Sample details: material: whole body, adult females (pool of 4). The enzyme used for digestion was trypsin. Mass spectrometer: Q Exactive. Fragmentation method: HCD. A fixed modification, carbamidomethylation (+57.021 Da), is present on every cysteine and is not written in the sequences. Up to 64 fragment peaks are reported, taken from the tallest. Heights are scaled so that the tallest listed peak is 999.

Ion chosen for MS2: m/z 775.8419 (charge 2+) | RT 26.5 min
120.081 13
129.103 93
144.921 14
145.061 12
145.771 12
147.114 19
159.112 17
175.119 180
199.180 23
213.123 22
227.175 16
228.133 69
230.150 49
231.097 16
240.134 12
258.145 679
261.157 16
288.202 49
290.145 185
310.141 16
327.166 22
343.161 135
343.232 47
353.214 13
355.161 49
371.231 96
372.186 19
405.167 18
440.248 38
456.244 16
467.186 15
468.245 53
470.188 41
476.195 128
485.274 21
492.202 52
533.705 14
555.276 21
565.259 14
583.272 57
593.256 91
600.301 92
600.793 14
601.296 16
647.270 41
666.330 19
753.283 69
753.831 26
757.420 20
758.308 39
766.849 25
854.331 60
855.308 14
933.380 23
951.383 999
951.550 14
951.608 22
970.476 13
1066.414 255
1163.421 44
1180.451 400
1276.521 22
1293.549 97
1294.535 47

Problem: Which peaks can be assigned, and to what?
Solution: 145.061 b2; 175.119 y1; 199.180 int IL-CO; 227.175 int IL; 228.133 int LN; 230.150 a3; 240.134 b3-H2O; 258.145 b3; 290.145 y2; 343.161 int LND; 343.232 a4; 353.214 b4-H2O; 371.231 b4; 405.167 y3; 456.244 int ILND; 467.186 y8-H2O 2+; 468.245 b5-NH3; 476.195 y8 2+; 485.274 b5; 492.202 y4; 533.705 y9 2+; 583.272 b6-NH3; 593.256 y5; 600.301 b6; 647.270 y11 2+; 753.283 y6; 766.849 precursor-H2O 2+; 854.331 y7; 933.380 y8-H2O; 951.383 y8; 1066.414 y9; 1163.421 y10-NH3; 1180.451 y10; 1276.521 y11-NH3; 1293.549 y11

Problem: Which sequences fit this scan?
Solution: SGILNDPTCTSDDR
Estimated confidence: high, 99%
Other contenders: none found

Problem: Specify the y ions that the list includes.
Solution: y1, y2, y3, y4, y5, y6, y7, y8, y9, y10 and y11.

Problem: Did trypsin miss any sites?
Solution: None.

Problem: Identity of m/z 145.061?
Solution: That's b2 at m/z 145.061, in other words the first 2 residues (SG), charge 1+.